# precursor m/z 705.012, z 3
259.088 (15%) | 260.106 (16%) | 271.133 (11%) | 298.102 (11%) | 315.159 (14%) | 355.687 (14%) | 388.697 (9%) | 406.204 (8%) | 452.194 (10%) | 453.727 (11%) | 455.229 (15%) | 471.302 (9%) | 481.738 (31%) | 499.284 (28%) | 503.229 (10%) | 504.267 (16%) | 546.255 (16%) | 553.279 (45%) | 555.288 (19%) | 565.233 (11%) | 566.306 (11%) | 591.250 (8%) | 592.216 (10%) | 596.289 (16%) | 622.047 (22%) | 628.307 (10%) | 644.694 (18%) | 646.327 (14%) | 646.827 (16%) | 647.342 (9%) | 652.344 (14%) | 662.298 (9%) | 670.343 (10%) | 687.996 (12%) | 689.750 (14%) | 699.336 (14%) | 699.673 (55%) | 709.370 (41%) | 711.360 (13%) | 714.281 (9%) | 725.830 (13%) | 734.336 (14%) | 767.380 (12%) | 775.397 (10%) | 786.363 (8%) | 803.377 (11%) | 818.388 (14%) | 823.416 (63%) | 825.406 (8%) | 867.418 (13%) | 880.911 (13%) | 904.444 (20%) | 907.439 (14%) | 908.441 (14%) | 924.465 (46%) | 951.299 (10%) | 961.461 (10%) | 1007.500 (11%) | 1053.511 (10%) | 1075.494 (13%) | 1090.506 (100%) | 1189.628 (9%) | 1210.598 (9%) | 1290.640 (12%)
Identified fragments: 553.279 y4, 652.344 y5 +V, 709.370 y6 +G, 823.416 y7 +N, 924.465 y8 +T, 734.336 y13^2+, 499.284 b5, 775.397 b7 +FE, 904.444 b8 +E, 961.461 b9 +G, 1090.506 b10 +E, 1290.640 b12 +VT, 907.439 y8-NH3, 453.727 y8-H2O^2+, 596.289 y11-H2O^2+, 725.830 y13-NH3^2+, 699.336 parent-NH3^3+, 260.106 int C[Carbamidomethyl]V, 908.441 y8-NH3 isotope
Leading candidate: KGEAIFEEGEVTNGVFC[Carbamidomethyl]VK, probability 0.99
Intensity explained: 46% | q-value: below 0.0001 | Neutral mass: 2112.014 Da | Stretches of unproven order: K1-I5, F16-K19

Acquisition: organism=Flavobacterium johnsoniae. Conditions of this sample: medium: CYE medium. Proteolysis: trypsin. Source instrument: timsTOF Pro.